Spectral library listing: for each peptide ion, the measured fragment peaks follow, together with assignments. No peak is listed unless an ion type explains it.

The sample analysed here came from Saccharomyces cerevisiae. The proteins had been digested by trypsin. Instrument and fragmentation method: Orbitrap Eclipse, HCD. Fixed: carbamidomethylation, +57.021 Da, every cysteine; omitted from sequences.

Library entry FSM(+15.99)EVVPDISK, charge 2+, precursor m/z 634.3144
- 234.145 (15) <y2>
- 485.268 (28) <y9-CH4SO^2+>
- 517.263 (16) <y9^2+>
- 517.770 (19) <y9^2+ iso1>
- 559.308 (100) <y5>
- 658.373 (43) <y6>
- 757.448 (28) <y7>
- 886.486 (48) <y8>
Confidence: 99%

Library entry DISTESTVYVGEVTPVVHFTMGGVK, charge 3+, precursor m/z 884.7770
- 171.076 (5) <int ST-H2O>
- 189.085 (5) <int ST>
- 201.123 (100) <a2>
- 229.118 (27) <b2>
- 235.144 (7) <int VY-CO>
- 263.138 (9) <int VY>
- 286.140 (10) <int VGE>
- 298.139 (7) <b3-H2O>
- 300.119 (13) <int STE-H2O>
- 316.150 (10) <b3>
- 318.130 (8) <int STE>
- 399.186 (16) <b4-H2O>
- 449.205 (7) <int YVGE>
- 451.219 (8) <int STVY>
- 528.228 (10) <b5-H2O>
- 586.318 (31) <y11^2+>
- 592.312 (10) <y6>
- 636.842 (11) <y12^2+>
- 739.378 (11) <y7>
- 779.408 (28) <y15^2+>
- 815.374 (6) <b8-H2O>
- 828.942 (19) <y16^2+>
- 876.440 (24) <y8>
- 910.476 (27) <y17^2+>
- 960.011 (7) <y18^2+>
- 960.505 (10) <y18^2+ iso1>
- 975.506 (13) <y9>
- 1054.052 (13) <y20^2+>
- 1118.575 (5) <y21^2+>
- 1171.630 (94) <y11>
- 1212.616 (7) <y23^2+>
- 1272.678 (45) <y12>
- 1371.747 (22) <y13>
- 1500.786 (7) <y14>
- 1557.807 (50) <y15>
- 1656.885 (15) <y16>
- 1819.940 (10) <y17>
Confidence: 99%

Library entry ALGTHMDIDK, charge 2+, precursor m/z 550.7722
- 157.133 (73) <a2>
- 185.128 (22) <b2>
- 239.114 (6) <int TH>
- 242.150 (6) <b3>
- 262.139 (27) <y2>
- 343.195 (7) <b4>
- 375.223 (20) <y3>
- 379.677 (27) <y6^2+>
- 430.200 (17) <y7^2+>
- 449.704 (8) <y8-H2O^2+>
- 458.713 (68) <y8^2+>
- 480.261 (7) <b5>
- 490.247 (14) <y4>
- 506.247 (12) <y9-H2O^2+>
- 515.254 (38) <y9^2+>
- 541.767 (19) <precursor-H2O^2+>
- 611.297 (10) <b6>
- 621.290 (29) <y5>
- 726.327 (25) <b7>
- 758.348 (39) <y6>
- 839.401 (15) <b8>
- 859.400 (11) <y7>
- 898.407 (18) <y8-H2O>
- 916.418 (100) <y8>
- 954.434 (33) <b9>
Confidence: 99%

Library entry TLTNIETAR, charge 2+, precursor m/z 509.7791
- 175.118 (6) <y1>
- 187.143 (72) <a2>
- 215.138 (20) <b2>
- 316.186 (3) <b3>
- 347.203 (12) <y3>
- 450.247 (3) <y8-H2O^2+>
- 458.224 (4) <int TNIE>
- 476.245 (26) <y4>
- 500.774 (10) <precursor-H2O^2+>
- 501.263 (6) <precursor-NH3^2+>
- 589.329 (21) <y5>
- 703.371 (29) <y6>
- 786.411 (3) <y7-H2O>
- 787.394 (5) <y7-NH3>
- 804.418 (100) <y7>
Confidence: 99%